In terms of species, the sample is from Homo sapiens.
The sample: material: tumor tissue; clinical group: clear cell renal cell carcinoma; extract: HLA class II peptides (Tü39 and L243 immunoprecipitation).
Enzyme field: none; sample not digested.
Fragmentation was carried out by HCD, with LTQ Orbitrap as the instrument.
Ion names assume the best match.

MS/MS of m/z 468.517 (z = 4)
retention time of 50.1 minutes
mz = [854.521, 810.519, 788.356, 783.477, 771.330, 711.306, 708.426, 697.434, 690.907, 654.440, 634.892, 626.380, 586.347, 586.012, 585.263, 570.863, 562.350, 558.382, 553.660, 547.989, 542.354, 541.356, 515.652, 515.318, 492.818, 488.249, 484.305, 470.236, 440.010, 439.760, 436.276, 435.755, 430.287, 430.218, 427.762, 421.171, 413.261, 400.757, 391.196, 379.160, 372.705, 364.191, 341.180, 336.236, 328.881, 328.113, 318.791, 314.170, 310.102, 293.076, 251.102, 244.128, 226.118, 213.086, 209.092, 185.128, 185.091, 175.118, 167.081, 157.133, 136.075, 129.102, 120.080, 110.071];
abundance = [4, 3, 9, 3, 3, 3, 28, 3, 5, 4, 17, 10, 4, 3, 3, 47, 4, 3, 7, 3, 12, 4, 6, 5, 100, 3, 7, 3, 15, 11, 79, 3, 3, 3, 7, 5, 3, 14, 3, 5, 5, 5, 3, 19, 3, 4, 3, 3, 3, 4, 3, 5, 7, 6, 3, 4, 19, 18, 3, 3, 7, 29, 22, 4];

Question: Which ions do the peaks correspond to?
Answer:
ion	m/z
y1	175.118
y3	430.287
y4	558.382
y5^2	336.236
y6^2	400.757
y7^2	436.276
y8^2	492.818
y8^3	328.881
y9^2	542.354
y10^2	570.863
y11^2	634.892
y12^2	708.426
y13^3	515.318
y14^3	553.660
y15^3	586.012
y15^4	439.760
b2	213.086
b3	328.113
b7	788.356
y3-17	413.261
y4-17	541.356
y5-17	654.440
y6-17	783.477
y7-17	854.521
y7-17^2	427.762
y8-17^2	484.305
y10-17^2	562.350
y11-17^2	626.380
b3-18	310.102
b5-18	585.263
b7-17	771.330
a2	185.091
internal-IA-28	157.133
internal-IA	185.128
internal-DK	244.128
internal-IAE	314.170
internal-PDK	341.180
internal-DKF	391.196
internal-PDKF	488.249
immonium F	120.080
y15^4 13C	440.010
y13^3 13C	515.652
y15^3 13C	586.347

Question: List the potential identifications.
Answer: DPDKFQGVIAELKVRR - high